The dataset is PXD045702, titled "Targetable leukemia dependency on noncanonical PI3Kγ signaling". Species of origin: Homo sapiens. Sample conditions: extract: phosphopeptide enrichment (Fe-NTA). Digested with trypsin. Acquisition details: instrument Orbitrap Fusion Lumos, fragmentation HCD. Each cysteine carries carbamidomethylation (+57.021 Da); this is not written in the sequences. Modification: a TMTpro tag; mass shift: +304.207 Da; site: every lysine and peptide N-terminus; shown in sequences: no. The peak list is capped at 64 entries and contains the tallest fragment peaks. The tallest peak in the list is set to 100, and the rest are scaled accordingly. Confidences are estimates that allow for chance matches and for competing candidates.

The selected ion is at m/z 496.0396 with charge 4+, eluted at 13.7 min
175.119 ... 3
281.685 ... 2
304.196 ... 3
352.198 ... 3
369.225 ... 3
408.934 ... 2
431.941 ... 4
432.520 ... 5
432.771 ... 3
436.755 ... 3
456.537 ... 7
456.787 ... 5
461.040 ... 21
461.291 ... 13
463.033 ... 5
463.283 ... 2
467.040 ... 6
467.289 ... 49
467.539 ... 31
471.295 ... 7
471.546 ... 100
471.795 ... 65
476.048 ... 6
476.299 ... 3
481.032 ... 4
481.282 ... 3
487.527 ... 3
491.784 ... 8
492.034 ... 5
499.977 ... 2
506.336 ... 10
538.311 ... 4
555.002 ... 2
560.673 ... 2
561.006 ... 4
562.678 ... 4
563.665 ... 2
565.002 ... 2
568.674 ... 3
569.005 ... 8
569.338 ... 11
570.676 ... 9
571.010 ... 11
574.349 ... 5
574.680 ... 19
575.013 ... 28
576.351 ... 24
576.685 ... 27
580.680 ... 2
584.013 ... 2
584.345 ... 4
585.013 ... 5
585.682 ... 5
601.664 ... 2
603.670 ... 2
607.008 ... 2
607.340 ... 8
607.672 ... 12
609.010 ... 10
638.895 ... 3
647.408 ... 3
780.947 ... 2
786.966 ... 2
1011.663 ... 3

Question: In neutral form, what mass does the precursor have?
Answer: 1980.129 Da. Working: subtract the proton mass 1.00728 from the m/z, then multiply by 4.

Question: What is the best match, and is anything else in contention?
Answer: RES(ph)GRPIKPPR (98%)

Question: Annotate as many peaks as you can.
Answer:
175.119 y1
352.198 y3-NH3
369.225 y3
408.934 y8 3+
436.755 b5-H3PO4 2+
471.546 p-H3PO4 4+
471.795 p-H3PO4 4+ M+1
491.784 p-NH3 4+
492.034 p-NH3 4+ M+1
506.336 y6 2+
538.311 b8 3+
647.408 y9-H3PO4 2+
1011.663 y6

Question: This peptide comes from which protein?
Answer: Bromodomain-containing protein 2 (BRD2, P25440), residues 318 to 328.

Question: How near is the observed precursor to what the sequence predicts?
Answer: The mass error is +0.7 ppm, as the calculated m/z is 496.0393.